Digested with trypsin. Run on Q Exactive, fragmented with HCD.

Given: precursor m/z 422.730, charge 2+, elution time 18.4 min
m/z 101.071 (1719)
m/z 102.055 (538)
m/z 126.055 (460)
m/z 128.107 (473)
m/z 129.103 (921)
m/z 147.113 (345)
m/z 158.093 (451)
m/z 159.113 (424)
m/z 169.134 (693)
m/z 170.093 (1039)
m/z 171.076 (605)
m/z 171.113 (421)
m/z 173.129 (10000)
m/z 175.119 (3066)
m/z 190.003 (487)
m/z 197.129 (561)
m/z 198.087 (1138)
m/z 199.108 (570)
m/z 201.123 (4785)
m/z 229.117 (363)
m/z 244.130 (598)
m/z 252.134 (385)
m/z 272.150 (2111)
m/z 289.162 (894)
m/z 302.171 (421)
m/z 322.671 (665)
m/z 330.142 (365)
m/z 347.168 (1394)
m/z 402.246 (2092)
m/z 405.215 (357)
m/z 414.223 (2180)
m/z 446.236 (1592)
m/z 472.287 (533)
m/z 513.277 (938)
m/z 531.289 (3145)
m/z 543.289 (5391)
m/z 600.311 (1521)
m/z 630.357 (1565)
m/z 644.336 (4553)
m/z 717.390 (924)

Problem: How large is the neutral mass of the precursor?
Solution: By the relation M = (m/z − 1.00728) × 2, M is 843.445 Da.

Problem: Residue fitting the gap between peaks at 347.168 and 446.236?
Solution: Here the gap is 99.068, a match for valine (V) with its residue mass of 99.068.

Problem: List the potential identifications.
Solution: TVTPVGDR
Match confidence: 0.99

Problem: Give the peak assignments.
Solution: 173.129 (a2), 543.289 (y5), 201.123 (b2), 644.336 (y6), 175.119 (y1), 272.150 (y5^2), 446.236 (y4), 347.168 (y3), 169.134 (int. PV-CO), 322.671 (y6^2), 199.108 (int. TP), 197.129 (int. PV), 158.093 (y1-NH3), 171.113 (int. TP-CO), 302.171 (b3), 330.142 (y3-NH3)
Probably co-isolated: QSVELNR [z=2] - 289.162 (y2), 402.246 (y3), 531.289 (y4), 630.357 (y5), 717.390 (y6)